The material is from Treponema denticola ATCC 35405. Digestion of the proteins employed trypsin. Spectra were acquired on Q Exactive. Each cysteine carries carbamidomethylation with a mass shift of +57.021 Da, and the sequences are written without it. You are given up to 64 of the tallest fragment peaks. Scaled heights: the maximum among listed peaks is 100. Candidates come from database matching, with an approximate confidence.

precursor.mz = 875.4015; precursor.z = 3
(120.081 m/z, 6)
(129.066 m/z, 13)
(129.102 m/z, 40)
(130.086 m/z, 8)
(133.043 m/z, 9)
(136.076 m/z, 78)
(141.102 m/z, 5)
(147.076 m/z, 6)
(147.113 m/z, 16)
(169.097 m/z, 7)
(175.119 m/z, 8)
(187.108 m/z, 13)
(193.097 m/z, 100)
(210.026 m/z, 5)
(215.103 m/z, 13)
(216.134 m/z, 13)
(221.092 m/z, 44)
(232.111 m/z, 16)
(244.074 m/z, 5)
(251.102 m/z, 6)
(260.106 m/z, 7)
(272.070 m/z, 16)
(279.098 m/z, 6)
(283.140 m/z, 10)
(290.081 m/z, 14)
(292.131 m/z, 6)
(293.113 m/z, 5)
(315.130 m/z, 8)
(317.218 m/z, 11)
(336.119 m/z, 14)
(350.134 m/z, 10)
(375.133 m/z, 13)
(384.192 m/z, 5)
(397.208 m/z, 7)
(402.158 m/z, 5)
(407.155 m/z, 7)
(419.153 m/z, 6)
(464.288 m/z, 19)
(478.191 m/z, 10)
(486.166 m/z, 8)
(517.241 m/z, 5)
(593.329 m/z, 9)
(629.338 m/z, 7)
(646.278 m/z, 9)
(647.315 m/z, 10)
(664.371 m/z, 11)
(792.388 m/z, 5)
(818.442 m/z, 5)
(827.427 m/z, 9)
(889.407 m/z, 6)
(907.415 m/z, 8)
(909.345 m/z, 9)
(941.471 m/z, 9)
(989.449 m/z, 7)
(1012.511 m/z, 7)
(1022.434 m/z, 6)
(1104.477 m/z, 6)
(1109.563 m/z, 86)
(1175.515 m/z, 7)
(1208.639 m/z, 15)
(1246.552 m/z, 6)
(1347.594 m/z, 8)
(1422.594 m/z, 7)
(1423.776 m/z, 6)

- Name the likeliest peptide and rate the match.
  GYECVDYGAADSKVPANYAEFGLK (prob. 99%)

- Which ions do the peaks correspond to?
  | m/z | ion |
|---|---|
| 120.081 | imm(F) |
| 129.066 | internal GA |
| 129.102 | y1-H2O |
| 130.086 | y1-NH3 |
| 133.043 | imm(C(cam)) |
| 136.076 | imm(Y) |
| 141.102 | internal PA-CO |
| 147.113 | y1 |
| 169.097 | internal PA |
| 187.108 | internal VD-CO |
| 193.097 | a2 |
| 215.103 | internal VD |
| 216.134 | internal SK |
| 221.092 | b2 |
| 232.111 | internal CV-CO |
| 251.102 | internal DY-CO |
| 260.106 | internal CV |
| 272.070 | internal EC-H2O |
| 279.098 | internal DY |
| 283.140 | internal PAN |
| 290.081 | internal EC |
| 292.131 | internal YGA |
| 293.113 | internal YE |
| 315.130 | internal GAAD |
| 317.218 | y3 |
| 336.119 | internal DYG |
| 350.134 | b3 |
| 375.133 | internal CVD |
| 407.155 | internal DYGA |
| 464.288 | y4 |
| 478.191 | internal NYAE |
| 517.241 | internal PANYA |
| 593.329 | y5 |
| 664.371 | y6 |
| 827.427 | y7 |
| 941.471 | y8 |
| 1012.511 | y9 |
| 1109.563 | y10 |
| 1208.639 | y11 |
| 1423.776 | y13 |

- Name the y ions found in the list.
  y1, y3, y4, y5, y6, y7, y8, y9, y10, y11 and y13.

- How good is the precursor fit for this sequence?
  -2.8 ppm, based on a calculated m/z of 875.4040.